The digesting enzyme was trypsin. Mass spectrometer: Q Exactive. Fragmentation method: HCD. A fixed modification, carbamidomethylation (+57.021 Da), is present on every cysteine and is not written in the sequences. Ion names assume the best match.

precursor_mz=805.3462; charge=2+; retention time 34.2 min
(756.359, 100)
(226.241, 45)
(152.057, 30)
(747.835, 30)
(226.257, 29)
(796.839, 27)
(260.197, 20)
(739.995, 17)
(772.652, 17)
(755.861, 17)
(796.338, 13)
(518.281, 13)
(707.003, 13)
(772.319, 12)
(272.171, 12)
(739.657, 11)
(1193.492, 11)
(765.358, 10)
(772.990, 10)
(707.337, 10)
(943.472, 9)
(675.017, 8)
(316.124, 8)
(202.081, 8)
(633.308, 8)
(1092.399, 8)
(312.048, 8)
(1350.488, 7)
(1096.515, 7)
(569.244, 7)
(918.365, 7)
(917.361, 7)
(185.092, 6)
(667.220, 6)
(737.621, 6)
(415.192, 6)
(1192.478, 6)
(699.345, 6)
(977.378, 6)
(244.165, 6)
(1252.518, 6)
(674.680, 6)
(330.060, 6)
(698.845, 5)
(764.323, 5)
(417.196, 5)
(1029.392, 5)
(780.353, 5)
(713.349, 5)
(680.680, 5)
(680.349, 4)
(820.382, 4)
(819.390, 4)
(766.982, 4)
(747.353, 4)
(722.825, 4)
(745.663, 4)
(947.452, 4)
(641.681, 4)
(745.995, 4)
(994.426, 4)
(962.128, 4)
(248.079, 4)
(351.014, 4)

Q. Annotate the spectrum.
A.
y2 +LK	260.197
y4 +EE	518.281
y5 +D	633.308
y8 +PNV	943.472
y12(2+)	747.835
b5	667.220
b8 +PNV	977.378
b9 +D	1092.399
b11 +EE	1350.488
y12-H3PO4(2+)	698.845
b5-H3PO4	569.244
b9-H3PO4	994.426
b11-H3PO4	1252.518
a2	202.081
p-H3PO4(2+)	756.359
p-H2O(2+)	796.338
p-NH3(2+)	796.839
y12-H3PO4(2+) M+1	699.345

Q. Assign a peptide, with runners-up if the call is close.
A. DNRS[Phospho]NPNVDEELK [confident]

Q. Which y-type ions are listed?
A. y2, y4, y5, y8 and y12.